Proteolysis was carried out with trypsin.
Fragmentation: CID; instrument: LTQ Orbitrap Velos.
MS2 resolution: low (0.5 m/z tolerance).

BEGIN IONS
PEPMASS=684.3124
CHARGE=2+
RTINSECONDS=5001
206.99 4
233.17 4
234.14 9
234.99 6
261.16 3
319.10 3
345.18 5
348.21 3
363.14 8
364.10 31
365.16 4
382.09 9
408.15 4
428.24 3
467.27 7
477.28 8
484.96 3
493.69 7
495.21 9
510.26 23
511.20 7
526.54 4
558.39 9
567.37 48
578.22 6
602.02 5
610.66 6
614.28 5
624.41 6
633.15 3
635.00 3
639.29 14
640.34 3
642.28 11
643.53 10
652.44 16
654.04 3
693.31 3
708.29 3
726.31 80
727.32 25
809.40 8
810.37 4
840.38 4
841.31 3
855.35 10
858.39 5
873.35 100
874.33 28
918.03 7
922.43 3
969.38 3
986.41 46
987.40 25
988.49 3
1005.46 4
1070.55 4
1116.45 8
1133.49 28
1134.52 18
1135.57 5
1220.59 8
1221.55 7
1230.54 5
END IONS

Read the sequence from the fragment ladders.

A precursor at m/z 684.3124 with charge 2+ means a neutral mass of 1366.610 Da.

Beginning at water plus a proton (19.018), read the y ions from the C-terminus:
y2 234.14: +215.12 = perhaps K/Q + S, or N + T (order unknown)
y3 363.14: +129.00 = E
y4 510.26: +147.12 = F
y5 639.29: +129.03 = E
y6 726.31: +87.02 = S
y7 873.35: +147.04 = tentatively F, or M(+15.99)
y8 986.41: +113.06 = L/I
y9 1133.49: +147.08 = F
y10 1220.59: +87.10 = S
MH+ - last y ion: 147.03 = F

From the N-terminus, the b series, with one proton (1.007) as its origin:
b? 382.09: +381.08 = a gap (residues unknown)
b? 495.21: +113.12 = L/I
b? 642.28: +147.07 = tentatively F, or M(+15.99)
b? 858.39: +216.11 = perhaps D + T, or E + S (order unknown)
b? 1005.46: +147.07 = F
b? 1221.55: +216.09 = perhaps D + T, or E + S (order unknown)
Difference between MH+ less water and the last b ion: 128.06 = K/Q

Across the two ladders, b 1221.55 to the complement of y 234.14: 87.07 = S

That gives FSFL<gap 147.07>SEFES(K/Q); these steps do not settle the rest. Each L may be isoleucine.

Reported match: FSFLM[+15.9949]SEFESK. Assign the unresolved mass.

M[+15.9949] accounts for the 147.07 gap (calc. 147.035).
Total: 1366.612 Da calculated, 1366.610 Da from the precursor.

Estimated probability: 0.99
Peak annotations: 234.14 y2 | 363.14 y3 | 510.26 y4 | 639.29 y5 | 726.31 y6 | 873.35 y7 | 986.41 y8 | 493.69 y8++ | 1133.49 y9 | 567.37 y9++ | 1220.59 y10 | 382.09 b3 | 495.21 b4 | 642.28 b5 | 858.39 b7 | 1005.46 b8 | 1221.55 b10 | 345.18 y3-H2O | 708.29 y6-H2O | 855.35 y7-H2O | 969.38 y8-NH3 | 558.39 y9-H2O++ | 364.10 b3-H2O | 477.28 b4-H2O | 624.41 b5-H2O | 840.38 b7-H2O | 467.27 a4 | 614.28 a5 | 511.20 y4 M+1 | 640.34 y5 M+1 | 727.32 y6 M+1 | 874.33 y7 M+1